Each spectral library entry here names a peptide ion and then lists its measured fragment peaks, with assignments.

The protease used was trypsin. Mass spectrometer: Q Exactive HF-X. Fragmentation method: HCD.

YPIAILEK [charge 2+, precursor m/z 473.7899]
104.054 (10)
110.073 (14)
119.051 (4)
120.082 (52)
129.104 (30) y1-H2O
130.088 (11) y1-NH3
136.077 (89) imm(Y)
143.120 (33)
147.046 (8)
147.115 (25) y1
157.135 (11)
171.115 (10)
171.151 (6)
175.121 (15)
183.151 (35)
185.131 (15)
187.074 (5)
191.120 (21)
197.131 (4)
199.183 (7)
211.147 (14)
215.142 (7)
219.115 (9)
226.121 (7)
227.178 (4)
233.131 (22) a2
233.167 (4)
234.149 (4)
240.137 (4)
243.137 (4)
244.132 (12)
258.148 (9) y2-H2O
260.198 (3)
261.126 (14) b2
261.156 (3)
267.120 (8)
271.180 (4)
276.159 (10) y2
282.185 (14) internal PIA
298.217 (13) internal IAI
300.159 (16)
300.918 (4)
309.186 (4)
315.169 (4)
316.155 (4)
334.143 (6)
347.231 (5)
359.244 (12)
367.201 (10)
367.275 (3)
371.196 (5)
389.244 (18) y3
391.202 (4)
392.257 (100) y7^2
395.271 (10) internal PIAI
413.247 (5)
417.242 (5)
427.260 (6) internal AILE
428.257 (11)
429.254 (5)
430.195 (7)
444.236 (6)
446.241 (9)
457.245 (6)
462.240 (8)
502.330 (12) y4
508.354 (4) internal PIAIL
515.285 (6)
525.271 (4)
543.282 (16)
548.320 (3)
559.257 (9)
573.367 (55) y5
577.267 (24)
583.302 (5)
591.310 (7)
614.323 (3)
630.296 (6)
637.400 (4) internal PIAILE
648.305 (50)
656.368 (4)
672.340 (3)
686.453 (44) y6
690.351 (10)
716.372 (5)
719.347 (12)
732.446 (4)
733.394 (15)
743.379 (7)
750.407 (7)
761.392 (69)
775.462 (17)
783.505 (29) y7
804.433 (5)
814.407 (5)
829.457 (4)
832.434 (8)
835.435 (4)
846.476 (5)
874.477 (9)
Confidence in the match: near certain, 99%